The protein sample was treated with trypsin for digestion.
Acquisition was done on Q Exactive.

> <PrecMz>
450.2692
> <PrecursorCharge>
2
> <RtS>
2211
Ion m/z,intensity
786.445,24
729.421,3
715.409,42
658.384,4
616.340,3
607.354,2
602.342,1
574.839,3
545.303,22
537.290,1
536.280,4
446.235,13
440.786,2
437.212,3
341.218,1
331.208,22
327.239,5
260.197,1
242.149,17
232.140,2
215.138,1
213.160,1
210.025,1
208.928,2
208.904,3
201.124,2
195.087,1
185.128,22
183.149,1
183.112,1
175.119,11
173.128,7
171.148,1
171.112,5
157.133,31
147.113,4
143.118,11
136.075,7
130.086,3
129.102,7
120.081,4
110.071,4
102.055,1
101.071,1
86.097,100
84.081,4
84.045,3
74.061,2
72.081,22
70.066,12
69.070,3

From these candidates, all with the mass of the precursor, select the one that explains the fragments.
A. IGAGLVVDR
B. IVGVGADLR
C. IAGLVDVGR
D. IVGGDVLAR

C
Matched b and y ions stand at 6 for A, 3 for B, 10 for C and 3 for D.

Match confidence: 99%
Labelled peaks:
| m/z | ion |
|---|---|
| 72.08 | V immonium |
| 86.10 | L/I immonium |
| 143.12 | int GL-CO |
| 157.13 | a2 |
| 171.11 | int GL |
| 175.12 | y1 |
| 185.13 | b2 |
| 213.16 | int LV |
| 232.14 | y2 |
| 242.15 | b3 |
| 331.21 | y3 |
| 341.22 | int AGLV |
| 446.24 | y4 |
| 545.30 | y5 |
| 658.38 | y6 |
| 715.41 | y7 |
| 786.45 | y8 |